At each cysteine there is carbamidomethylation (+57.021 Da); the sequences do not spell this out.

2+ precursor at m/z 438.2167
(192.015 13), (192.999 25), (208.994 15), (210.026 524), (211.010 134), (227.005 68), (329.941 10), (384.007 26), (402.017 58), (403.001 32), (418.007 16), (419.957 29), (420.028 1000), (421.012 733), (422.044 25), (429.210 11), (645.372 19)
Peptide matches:
1. DDAWLQK, low, 60%
2. another sequence or form, low, 40%
Precursor neutral mass: 874.419 Da
Identified fragments: 429.210: precursor-H2O++; 645.372: y5

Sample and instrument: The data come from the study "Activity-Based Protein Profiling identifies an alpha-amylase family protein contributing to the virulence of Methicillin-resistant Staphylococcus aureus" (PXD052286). The specimen is from Staphylococcus aureus. Sample conditions: strain: USA300 JE2; material: cells; medium: tryptic soy agar with 100 mM MgCl2; time: 24 h growth; extract: streptavidin enrichment of probe-labelled proteins. The digest was prepared with trypsin. The measurements used LTQ Orbitrap as the mass spectrometer and CID for fragmentation.